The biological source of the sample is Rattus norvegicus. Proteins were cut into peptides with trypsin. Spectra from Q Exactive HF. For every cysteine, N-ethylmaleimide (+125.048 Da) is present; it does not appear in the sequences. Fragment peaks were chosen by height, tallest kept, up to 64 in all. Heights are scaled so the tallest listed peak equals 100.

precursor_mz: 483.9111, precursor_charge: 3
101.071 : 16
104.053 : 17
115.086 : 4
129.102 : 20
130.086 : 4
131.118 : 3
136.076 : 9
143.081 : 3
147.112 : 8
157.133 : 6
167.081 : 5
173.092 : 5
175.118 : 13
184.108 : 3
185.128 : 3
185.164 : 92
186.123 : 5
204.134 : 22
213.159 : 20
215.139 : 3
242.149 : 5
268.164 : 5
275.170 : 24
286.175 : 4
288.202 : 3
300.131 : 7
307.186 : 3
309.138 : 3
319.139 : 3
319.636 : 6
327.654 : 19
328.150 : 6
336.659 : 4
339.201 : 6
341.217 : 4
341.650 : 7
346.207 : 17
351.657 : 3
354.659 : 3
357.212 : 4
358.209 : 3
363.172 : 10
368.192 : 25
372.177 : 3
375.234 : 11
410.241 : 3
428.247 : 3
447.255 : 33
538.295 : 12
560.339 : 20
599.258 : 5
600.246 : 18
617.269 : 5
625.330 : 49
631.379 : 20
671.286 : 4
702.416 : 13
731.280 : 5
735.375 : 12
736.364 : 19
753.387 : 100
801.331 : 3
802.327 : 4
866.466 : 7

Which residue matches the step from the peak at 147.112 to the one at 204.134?
Gap of 57.022 observed, consistent with residue mass 57.021 for glycine (G).

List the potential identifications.
QMKNDMAALTAAGK
Confidence in the match: almost certain, 99%

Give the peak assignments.
mz,ion
147.112,y1
204.134,y2
275.170,y3
346.207,y4
447.255,y5
560.339,y6
631.379,y7
702.416,y8
617.269,b5
309.138,b5²⁺
129.102,y1-H2O
130.086,y1-NH3
186.123,y2-H2O
307.186,y7-H2O²⁺
599.258,b5-H2O
600.246,b5-NH3
300.131,b5-H2O²⁺
731.280,b6-NH3
801.331,b7-H2O
802.327,b7-NH3
101.071,a1
268.164,ALT-H2O internal
286.175,ALT internal
357.212,AALT internal
104.053,imm(M)